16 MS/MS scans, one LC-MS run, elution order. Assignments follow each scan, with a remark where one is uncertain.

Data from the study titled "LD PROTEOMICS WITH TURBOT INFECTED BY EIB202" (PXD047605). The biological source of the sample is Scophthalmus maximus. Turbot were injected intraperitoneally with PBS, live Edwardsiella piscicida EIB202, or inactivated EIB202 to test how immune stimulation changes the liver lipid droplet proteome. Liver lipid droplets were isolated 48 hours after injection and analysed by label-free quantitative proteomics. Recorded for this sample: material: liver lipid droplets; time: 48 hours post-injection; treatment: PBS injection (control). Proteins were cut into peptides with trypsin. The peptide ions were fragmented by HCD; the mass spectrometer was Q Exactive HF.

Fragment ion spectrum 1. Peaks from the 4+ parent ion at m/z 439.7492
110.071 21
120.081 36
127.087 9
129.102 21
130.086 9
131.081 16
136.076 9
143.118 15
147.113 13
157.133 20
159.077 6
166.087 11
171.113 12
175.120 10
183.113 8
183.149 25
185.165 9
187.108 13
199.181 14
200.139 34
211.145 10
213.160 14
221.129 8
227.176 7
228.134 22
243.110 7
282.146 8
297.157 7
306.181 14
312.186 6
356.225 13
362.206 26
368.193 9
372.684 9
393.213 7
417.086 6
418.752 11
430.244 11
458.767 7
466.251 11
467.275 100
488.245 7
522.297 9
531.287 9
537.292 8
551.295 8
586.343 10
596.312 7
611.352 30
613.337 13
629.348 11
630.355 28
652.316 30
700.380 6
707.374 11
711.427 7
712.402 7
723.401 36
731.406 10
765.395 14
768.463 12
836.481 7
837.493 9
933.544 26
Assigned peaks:
- 110.071: Imm-H
- 129.102: y1-18
- 130.086: y1-17
- 131.081: int(SA-28)
- 147.113: y1
- 159.077: int(SA)
- 183.149: int(PL-28)
- 200.139: a2
- 211.145: int(PL)
- 228.134: b2
- 282.146: int(AIN(-nh3))
- 297.157: b3-18
- 362.206: y5^2+
- 368.193: b4-18
- 418.752: y6^2+
- 430.244: y3
- 458.767: y7-17^2+
- 467.275: y7^2+
- 537.292: b14^3+
- 586.343: y4
- 596.312: b6
- 629.348: y10^2+
- 712.402: b13^2+
- 723.401: y5
- 836.481: y6
- 933.544: y7
Interpretation: NLSAIN(-nh3)QVPLHRPWK 0.50; else NLSAINQ(-nh3)VPLHRPWK 0.25
Too few site-determining ions to place the modification firmly.

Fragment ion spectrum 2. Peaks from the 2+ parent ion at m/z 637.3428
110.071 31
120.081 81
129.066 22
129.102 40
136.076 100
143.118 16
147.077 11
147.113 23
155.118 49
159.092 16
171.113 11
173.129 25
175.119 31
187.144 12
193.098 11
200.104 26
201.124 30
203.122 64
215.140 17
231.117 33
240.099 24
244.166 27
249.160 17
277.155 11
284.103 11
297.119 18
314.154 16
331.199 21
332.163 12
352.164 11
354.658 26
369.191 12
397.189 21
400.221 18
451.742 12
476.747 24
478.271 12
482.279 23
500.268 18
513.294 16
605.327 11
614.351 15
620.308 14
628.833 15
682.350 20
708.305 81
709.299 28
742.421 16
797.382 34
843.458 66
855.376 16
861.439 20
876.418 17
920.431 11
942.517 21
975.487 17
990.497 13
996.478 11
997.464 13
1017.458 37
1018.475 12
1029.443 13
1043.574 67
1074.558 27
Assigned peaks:
- 129.102: y1-18
- 147.113: y1
- 203.122: a2
- 231.117: b2
- 314.154: b3-18
- 332.163: b3
- 400.221: y4
- 513.294: y5
- 614.351: y6
- 628.833: precursor-17^2+
- 742.421: y7
- 843.458: y8
- 942.517: y9
- 1043.574: y10
Interpretation: VMTVTQTLVD(-h2o)GK 0.85
Error: -2.9 ppm
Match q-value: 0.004

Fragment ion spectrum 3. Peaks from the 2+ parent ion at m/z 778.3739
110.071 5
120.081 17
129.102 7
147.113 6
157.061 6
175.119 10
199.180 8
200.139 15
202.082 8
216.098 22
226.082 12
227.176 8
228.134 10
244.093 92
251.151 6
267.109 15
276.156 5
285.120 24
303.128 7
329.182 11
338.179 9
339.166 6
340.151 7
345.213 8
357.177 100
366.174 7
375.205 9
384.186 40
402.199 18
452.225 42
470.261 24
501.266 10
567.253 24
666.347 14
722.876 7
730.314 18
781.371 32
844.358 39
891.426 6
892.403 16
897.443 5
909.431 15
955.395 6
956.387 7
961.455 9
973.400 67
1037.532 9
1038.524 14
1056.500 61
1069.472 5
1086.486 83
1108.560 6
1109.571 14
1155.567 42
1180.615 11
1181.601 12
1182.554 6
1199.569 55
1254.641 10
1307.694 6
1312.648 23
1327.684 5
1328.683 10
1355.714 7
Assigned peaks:
- 175.119: y1
- 199.180: int(LL-28)
- 216.098: a2
- 226.082: b2-18
- 227.176: int(LL)
- 244.093: b2
- 329.182: a3
- 338.179: y2
- 339.166: b3-18
- 340.151: b3-17
- 357.177: b3
- 452.225: y3
- 470.261: b4
- 567.253: y4
- 730.314: y5
- 844.358: y6
- 955.395: y7-18
- 973.400: y7
- 1086.486: y8
- 1199.569: y9
- 1312.648: y10
Interpretation: NELLLENYN(deam)NYR 0.98
Error: +1.2 ppm
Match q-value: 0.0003

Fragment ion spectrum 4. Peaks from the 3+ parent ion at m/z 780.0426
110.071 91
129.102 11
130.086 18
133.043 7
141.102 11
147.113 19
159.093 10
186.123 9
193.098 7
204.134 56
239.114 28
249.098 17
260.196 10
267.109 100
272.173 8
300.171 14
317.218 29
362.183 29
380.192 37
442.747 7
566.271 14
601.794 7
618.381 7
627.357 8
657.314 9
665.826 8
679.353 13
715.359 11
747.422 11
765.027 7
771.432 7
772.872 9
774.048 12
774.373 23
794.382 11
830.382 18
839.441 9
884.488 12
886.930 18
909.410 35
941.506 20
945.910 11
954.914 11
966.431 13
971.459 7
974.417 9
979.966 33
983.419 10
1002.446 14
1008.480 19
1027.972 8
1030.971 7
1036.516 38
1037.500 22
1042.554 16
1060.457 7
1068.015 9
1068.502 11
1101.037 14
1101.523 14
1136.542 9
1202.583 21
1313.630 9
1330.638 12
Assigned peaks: nothing assigned
Interpretation: unidentified

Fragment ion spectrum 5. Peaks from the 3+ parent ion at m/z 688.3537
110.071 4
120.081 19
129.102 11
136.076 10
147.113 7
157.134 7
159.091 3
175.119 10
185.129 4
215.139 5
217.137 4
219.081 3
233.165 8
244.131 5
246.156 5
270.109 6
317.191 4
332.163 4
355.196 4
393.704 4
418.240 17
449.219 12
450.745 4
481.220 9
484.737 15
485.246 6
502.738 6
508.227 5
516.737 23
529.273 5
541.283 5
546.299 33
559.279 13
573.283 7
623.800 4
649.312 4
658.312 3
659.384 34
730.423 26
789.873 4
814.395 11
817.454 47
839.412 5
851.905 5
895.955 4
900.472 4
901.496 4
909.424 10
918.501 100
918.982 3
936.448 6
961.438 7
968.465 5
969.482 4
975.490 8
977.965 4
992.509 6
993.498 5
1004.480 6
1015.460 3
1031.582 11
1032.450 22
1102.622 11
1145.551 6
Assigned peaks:
- 157.134: int(AI-28)
- 175.119: y1
- 185.129: int(AI)
- 215.139: int(IT)
- 219.081: int(M(ox)A)
- 244.131: int(N(deam)K)
- 246.156: y2
- 317.191: y3
- 332.163: int(M(ox)AI)
- 418.240: y4
- 450.745: y9-18^2+
- 481.220: b8^2+
- 508.227: b9-17^2+
- 516.737: b9^2+
- 529.273: y5-17
- 546.299: y5
- 573.283: b10^2+
- 623.800: b11^2+
- 658.312: b12-18^2+
- 659.384: y6
- 730.423: y7
- 814.395: b7
- 817.454: y8
- 918.501: y9
- 936.448: b18-17^2+
- 961.438: b8
- 968.465: b9-64
- 975.490: y18^2+
- 1031.582: y10
- 1102.622: y11
- 1145.551: b10
Interpretation: IN(deam)KEDNVM(ox)AITSALQTAAR 0.55; else INKEDN(deam)VM(ox)AITSALQTAAR 0.40
Too few site-determining ions to place the modification firmly.

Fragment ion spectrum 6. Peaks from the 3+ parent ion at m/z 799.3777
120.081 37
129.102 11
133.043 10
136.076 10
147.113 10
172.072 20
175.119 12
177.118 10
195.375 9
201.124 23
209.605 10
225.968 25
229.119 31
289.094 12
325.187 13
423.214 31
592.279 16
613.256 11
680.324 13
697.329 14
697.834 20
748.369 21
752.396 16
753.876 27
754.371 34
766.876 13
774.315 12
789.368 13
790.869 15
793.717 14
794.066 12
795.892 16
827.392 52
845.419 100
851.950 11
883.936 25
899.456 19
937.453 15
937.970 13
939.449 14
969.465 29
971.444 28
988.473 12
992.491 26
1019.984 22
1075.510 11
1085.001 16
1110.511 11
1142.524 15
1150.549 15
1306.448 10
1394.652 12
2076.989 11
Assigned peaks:
- 120.081: Imm-F
- 175.119: y1
- 201.124: a2
- 229.119: b2
- 613.256: b6-17
- 680.324: y17^3+
- 697.329: y11^2+
- 697.834: y11^2+ iso1
- 752.396: y6
- 753.876: y12^2+
- 754.371: y12^2+ iso1
- 793.717: precursor-17^3+
- 827.392: y13^2+
- 883.936: y14^2+
- 899.456: y7
- 969.465: y16^2+
- 1019.984: y17^2+
- 1075.510: y18-18^2+
- 1150.549: y9
Interpretation: LDETGNLM(ox)INEGH(cam)FFSETIR 0.70

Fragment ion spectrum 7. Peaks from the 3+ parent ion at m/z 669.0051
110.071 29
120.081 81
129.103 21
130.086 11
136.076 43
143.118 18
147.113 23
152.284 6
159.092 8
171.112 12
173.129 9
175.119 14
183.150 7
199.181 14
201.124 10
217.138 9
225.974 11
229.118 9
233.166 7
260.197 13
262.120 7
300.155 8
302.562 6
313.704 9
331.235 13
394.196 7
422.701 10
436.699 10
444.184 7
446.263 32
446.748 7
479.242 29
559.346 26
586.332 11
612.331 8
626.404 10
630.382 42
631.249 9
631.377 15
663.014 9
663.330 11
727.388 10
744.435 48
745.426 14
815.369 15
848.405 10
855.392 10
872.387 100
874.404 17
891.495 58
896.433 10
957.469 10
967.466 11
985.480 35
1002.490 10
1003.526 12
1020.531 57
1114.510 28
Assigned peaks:
- 110.071: Imm-H
- 120.081: Imm-F
- 129.103: y1-18
- 130.086: y1-17
- 136.076: Imm-Y
- 143.118: int(GI-28)
- 147.113: y1
- 171.112: int(GI)
- 201.124: int(ID-28)
- 229.118: int(ID)
- 260.197: y2
- 262.120: int(FN)
- 300.155: int(GIE)
- 331.235: y3
- 436.699: b8^2+
- 446.263: y4
- 559.346: y5
- 630.382: y6
- 663.330: precursor-17^3+
- 815.369: b7
- 872.387: b8
- 891.495: y8
- 967.466: b9-18
- 985.480: b9
- 1020.531: y9
- 1114.510: b10
Interpretation: IQHTN(deam)GYGIEFNAIDALK 0.95
Error: -0.9 ppm

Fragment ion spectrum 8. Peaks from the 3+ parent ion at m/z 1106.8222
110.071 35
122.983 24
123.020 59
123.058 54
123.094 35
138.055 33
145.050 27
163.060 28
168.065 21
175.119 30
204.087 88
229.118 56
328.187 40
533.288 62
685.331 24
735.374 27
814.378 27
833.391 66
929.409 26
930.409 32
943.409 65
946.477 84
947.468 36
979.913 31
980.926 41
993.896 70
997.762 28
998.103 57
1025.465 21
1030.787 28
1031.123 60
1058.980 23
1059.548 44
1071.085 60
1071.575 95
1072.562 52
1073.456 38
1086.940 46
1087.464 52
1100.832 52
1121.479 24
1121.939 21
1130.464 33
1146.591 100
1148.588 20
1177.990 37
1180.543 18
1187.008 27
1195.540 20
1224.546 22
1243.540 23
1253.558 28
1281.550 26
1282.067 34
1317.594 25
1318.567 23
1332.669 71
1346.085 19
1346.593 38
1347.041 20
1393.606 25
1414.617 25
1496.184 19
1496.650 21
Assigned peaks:
- 110.071: Imm-H
- 175.119: y1
- 229.118: b2
- 328.187: b3
- 533.288: y4
- 685.331: b5
- 735.374: y12^2+
- 814.378: b6
- 833.391: y7
- 929.409: b7
- 930.409: y15^2+
- 946.477: y8
- 993.896: b16^2+
- 997.762: y24^3+
- 998.103: y24^3+ iso1
- 1030.787: y25^3+
- 1031.123: y25^3+ iso1
- 1058.980: y18^2+
- 1059.548: y9
- 1086.940: b17^2+
- 1100.832: precursor-18^3+
- 1130.464: b18^2+
- 1146.591: y10
- 1177.990: b19-18^2+
- 1187.008: b19^2+
- 1195.540: y20^2+
- 1243.540: b20^2+
- 1317.594: y22^2+
- 1332.669: y11
- 1393.606: b23^2+
- 1414.617: y23^2+
Interpretation: VEVYH(cam)EDSWGTVC(cam)DDHWSIINADVVC(cam)R 0.65; else VEVYHE(cam)DSWGTVC(cam)DDHWSIINADVVC(cam)R 0.10
Too few site-determining ions to place the modification firmly.

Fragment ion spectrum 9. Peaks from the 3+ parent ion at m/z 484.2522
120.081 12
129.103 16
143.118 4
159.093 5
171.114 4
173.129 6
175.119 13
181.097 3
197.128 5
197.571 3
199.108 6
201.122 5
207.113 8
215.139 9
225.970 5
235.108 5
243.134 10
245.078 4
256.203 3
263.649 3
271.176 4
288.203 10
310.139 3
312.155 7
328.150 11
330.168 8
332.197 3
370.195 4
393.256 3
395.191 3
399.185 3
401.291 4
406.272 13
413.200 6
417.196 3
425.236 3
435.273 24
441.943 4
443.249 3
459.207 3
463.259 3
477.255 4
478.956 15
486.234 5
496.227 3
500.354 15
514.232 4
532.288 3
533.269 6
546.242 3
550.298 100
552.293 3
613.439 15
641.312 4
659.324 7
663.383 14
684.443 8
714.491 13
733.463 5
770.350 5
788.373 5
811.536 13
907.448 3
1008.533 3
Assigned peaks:
- 120.081: Imm-F
- 173.129: int(SL-28)
- 175.119: y1
- 201.122: int(SL)
- 215.139: a2
- 243.134: b2
- 245.078: int(DE)
- 271.176: y2-17
- 288.203: y2
- 312.155: b3-18
- 330.168: b3
- 332.197: y5^2+
- 417.196: int(SLTD)
- 425.236: b4-18
- 435.273: y3
- 443.249: b4
- 459.207: int(LTDE)
- 532.288: y4-18
- 533.269: y4-17
- 550.298: y4
- 552.293: y9-18^2+
- 641.312: b6-18
- 659.324: b6
- 663.383: y5
- 770.350: b7-18
- 788.373: b7
- 907.448: y7
Interpretation: LESLTDEIN(deam)FLR 0.99
Error: -0.2 ppm
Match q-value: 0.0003

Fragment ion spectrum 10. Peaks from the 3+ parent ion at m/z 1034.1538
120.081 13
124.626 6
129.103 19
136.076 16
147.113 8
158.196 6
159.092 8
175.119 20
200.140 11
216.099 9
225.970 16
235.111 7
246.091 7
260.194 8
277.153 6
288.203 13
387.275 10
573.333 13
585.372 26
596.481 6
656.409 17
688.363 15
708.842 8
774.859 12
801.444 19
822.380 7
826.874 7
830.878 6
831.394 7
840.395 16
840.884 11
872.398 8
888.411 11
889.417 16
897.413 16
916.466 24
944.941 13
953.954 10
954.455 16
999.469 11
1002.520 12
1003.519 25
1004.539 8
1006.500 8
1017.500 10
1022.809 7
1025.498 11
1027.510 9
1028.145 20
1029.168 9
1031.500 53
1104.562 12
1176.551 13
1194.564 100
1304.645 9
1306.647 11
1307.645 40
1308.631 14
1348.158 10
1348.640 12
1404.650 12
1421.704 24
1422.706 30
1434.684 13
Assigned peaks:
- 120.081: Imm-F
- 136.076: Imm-Y
- 175.119: y1
- 216.099: int(TN)
- 246.091: int(NM)
- 277.153: int(IY)
- 288.203: y2
- 387.275: y3
- 573.333: y5
- 688.363: y6
- 708.842: b13-18^2+
- 774.859: b14^2+
- 801.444: y7
- 840.395: b15^2+
- 872.398: b8-18
- 888.411: b16-18^2+
- 889.417: y15-18^2+
- 897.413: b16^2+
- 916.466: y8
- 944.941: b17-18^2+
- 953.954: b17^2+
- 954.455: b17^2+ iso1
- 1003.519: b9
- 1028.145: precursor-18^3+
- 1031.500: y9
- 1104.562: b10
- 1176.551: y10-18
- 1194.564: y10
- 1307.645: y11
- 1404.650: y12-17
- 1421.704: y12
- 1422.706: y12 iso1
- 1434.684: b13
Interpretation: KPVFSN(deam)DTITNSENMNIYDDIDADVLR 0.65; else KPVFSNDTITN(deam)SENMNIYDDIDADVLR 0.10; else KPVFSNDTITNSEN(deam)MNIYDDIDADVLR 0.10
Too few site-determining ions to place the modification firmly.

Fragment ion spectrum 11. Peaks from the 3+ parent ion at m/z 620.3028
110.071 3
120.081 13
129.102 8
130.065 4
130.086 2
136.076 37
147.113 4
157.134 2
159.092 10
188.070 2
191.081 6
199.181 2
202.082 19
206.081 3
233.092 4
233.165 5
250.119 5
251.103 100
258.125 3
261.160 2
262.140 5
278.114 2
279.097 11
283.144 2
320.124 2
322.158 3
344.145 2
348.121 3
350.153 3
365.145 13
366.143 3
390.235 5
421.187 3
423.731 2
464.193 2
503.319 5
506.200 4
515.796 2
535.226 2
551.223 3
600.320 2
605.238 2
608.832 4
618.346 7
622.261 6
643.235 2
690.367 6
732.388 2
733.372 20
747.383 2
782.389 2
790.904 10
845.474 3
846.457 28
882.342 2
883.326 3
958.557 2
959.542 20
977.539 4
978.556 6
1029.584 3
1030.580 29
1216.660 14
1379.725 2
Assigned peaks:
- 129.102: y1-18
- 130.086: y1-17
- 136.076: Imm-Y
- 147.113: y1
- 159.092: Imm-W
- 202.082: int(SN)
- 250.119: int(NY-28)
- 251.103: a2
- 258.125: int(WA)
- 262.140: y2
- 278.114: int(NY)
- 279.097: b2
- 322.158: int(YW-28)
- 344.145: int(IN(deam)D)
- 348.121: b3-18
- 350.153: int(YW)
- 365.145: int(YSN)
- 390.235: y3
- 421.187: int(YWA)
- 423.731: y7^2+
- 464.193: int(NYW)
- 503.319: y4
- 515.796: y9^2+
- 535.226: int(NYWA)
- 551.223: int(SNYW)
- 600.320: y10-17^2+
- 608.832: y10^2+
- 618.346: y5
- 643.235: b5
- 690.367: y11^2+
- 733.372: y6
- 747.383: y12^2+
- 782.389: y13-17^2+
- 790.904: y13^2+
- 846.457: y7
- 882.342: b7-18
- 883.326: b7-17
- 959.542: y8
- 1030.580: y9
- 1216.660: y10
- 1379.725: y11
Interpretation: DYSNYWAIIN(deam)DLKDK 0.99
Error: +4.3 ppm
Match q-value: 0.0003

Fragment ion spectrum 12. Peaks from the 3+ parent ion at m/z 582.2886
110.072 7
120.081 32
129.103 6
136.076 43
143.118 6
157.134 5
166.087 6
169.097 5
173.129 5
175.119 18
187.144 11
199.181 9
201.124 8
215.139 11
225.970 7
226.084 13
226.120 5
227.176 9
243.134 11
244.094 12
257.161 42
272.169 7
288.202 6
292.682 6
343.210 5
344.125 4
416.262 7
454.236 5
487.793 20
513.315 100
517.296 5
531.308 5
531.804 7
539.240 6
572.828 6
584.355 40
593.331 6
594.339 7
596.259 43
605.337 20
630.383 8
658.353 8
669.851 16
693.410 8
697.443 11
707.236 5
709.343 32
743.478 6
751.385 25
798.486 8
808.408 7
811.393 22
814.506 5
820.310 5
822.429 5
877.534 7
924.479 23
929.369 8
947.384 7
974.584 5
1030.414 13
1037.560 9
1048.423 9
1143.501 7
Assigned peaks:
- 120.081: Imm-F
- 136.076: Imm-Y
- 169.097: int(AP)
- 175.119: y1
- 187.144: int(TL-28)
- 215.139: int(TL)
- 226.084: b2-18
- 226.120: int(PQ)
- 244.094: b2
- 257.161: y4^2+
- 288.202: y2
- 292.682: y5^2+
- 416.262: y3
- 513.315: y4
- 531.804: y9^2+
- 584.355: y5
- 605.337: y10^2+
- 669.851: y11^2+
- 697.443: y6
- 751.385: y12^2+
- 798.486: y7
- 808.408: y13^2+
- 929.369: b7-18
- 947.384: b7
- 1030.414: b8-18
- 1048.423: b8
- 1143.501: b9-18
Interpretation: ENYEFLETLAPQLR plus a sodium ion in place of a proton (+21.982 Da), site not determined 0.90

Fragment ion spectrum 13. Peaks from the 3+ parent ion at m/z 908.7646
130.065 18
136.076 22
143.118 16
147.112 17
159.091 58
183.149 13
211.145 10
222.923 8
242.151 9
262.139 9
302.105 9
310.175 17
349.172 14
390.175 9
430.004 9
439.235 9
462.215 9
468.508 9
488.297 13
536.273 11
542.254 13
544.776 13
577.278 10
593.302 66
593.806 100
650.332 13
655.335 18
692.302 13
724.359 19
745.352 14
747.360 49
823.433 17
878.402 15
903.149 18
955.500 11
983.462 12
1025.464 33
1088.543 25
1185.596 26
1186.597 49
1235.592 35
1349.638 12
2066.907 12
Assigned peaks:
- 136.076: Imm-Y
- 147.112: y1
- 159.091: Imm-W
- 242.151: b2
- 262.139: y2
- 349.172: y3
- 542.254: b5
- 577.278: y5
- 655.335: b6
- 692.302: y6
- 724.359: b7-18
- 823.433: b8-18
- 878.402: y7
- 955.500: b10
- 983.462: y17-17^2+
- 1025.464: y8
- 1235.592: y10
- 1349.638: y11
Interpretation: LQGD(cam)ALSVGGYEQNPIFWDEVSDK 0.45; else (cam)-LQGDALSVGGYEQNPIFWDEVSDK 0.30
Too few site-determining ions to place the modification firmly.

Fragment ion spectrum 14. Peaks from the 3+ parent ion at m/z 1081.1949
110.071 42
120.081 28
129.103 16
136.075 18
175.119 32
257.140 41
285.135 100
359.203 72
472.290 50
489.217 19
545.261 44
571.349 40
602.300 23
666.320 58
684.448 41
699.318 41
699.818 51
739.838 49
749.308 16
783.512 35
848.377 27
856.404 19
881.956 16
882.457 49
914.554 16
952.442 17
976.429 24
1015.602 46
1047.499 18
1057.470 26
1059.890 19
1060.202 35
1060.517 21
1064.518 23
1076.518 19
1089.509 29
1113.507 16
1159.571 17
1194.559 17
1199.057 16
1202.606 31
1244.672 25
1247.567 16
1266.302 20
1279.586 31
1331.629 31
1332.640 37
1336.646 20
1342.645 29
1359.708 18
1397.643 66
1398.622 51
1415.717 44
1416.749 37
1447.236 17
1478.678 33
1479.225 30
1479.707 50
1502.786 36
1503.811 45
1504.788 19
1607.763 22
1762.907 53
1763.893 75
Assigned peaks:
- 110.071: Imm-H
- 120.081: Imm-F
- 136.075: Imm-Y
- 175.119: y1
- 257.140: a2
- 285.135: b2
- 359.203: y3
- 472.290: y4
- 545.261: b9^2+
- 571.349: y5
- 666.320: b11^2+
- 684.448: y6
- 739.838: b12^2+
- 749.308: b6
- 783.512: y7
- 848.377: b7
- 881.956: y16^2+
- 882.457: y16^2+ iso1
- 914.554: y8
- 976.429: b8
- 1015.602: y9
- 1076.518: y19^2+
- 1089.509: b9
- 1113.507: b19^2+
- 1202.606: b10
- 1331.629: b11
- 1332.640: b11 iso1
- 1478.678: b12
- 1502.786: y14
- 1762.907: y16
Interpretation: HFPDDHVQLLEM(ox)PYSGDDITMVIVLPSR as its M+1 isotope 0.99
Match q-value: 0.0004

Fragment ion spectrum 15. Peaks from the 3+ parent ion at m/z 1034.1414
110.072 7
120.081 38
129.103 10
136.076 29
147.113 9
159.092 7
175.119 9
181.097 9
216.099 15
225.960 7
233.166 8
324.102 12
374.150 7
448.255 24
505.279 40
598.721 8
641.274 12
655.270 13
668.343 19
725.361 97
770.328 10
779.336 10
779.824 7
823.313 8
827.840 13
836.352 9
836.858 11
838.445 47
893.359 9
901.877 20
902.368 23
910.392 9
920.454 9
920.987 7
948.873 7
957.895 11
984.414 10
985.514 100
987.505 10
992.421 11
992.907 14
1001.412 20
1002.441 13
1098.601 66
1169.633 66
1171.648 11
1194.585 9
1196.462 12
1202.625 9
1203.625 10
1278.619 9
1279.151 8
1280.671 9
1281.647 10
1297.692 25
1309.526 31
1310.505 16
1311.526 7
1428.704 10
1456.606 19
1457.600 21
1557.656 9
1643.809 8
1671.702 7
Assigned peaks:
- 110.072: Imm-H
- 120.081: Imm-F
- 129.103: y1-18
- 136.076: Imm-Y
- 147.113: y1
- 216.099: int(TN)
- 324.102: b2
- 374.150: int(NMQ)
- 448.255: y4
- 505.279: y5
- 598.721: b11^2+
- 655.270: b12^2+
- 668.343: y6
- 725.361: y7
- 770.328: b14-18^2+
- 779.336: b14^2+
- 823.313: b7
- 827.840: b15-17^2+
- 836.352: b15^2+
- 836.858: b15^2+ iso1
- 838.445: y8
- 893.359: b16-17^2+
- 901.877: b16^2+
- 985.514: y9
- 992.421: b18-18^2+
- 992.907: b18-17^2+
- 1001.412: b18^2+
- 1098.601: y10
- 1169.633: y11
- 1196.462: b11
- 1280.671: y12-17
- 1297.692: y12
- 1309.526: b12
- 1456.606: b13
- 1457.600: b13 iso1
- 1557.656: b14
- 1643.809: y15
- 1671.702: b15
Interpretation: YC(cam)TGGFHGSDNLFTNMQAIFIGYGPGFK as its M+1 isotope 0.99
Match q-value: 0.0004

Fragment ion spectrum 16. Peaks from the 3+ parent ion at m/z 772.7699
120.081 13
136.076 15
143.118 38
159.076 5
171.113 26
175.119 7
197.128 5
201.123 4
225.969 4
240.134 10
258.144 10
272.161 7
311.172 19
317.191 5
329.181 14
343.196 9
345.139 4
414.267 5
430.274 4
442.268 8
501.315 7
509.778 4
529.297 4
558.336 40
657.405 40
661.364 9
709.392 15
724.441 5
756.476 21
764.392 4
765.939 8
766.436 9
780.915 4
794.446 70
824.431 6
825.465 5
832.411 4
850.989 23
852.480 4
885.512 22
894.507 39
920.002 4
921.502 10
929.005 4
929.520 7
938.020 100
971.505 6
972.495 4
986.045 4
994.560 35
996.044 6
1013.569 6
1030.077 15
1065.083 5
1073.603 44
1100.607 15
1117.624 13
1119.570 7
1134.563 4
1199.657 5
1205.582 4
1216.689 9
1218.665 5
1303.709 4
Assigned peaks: nothing assigned
Interpretation: unknown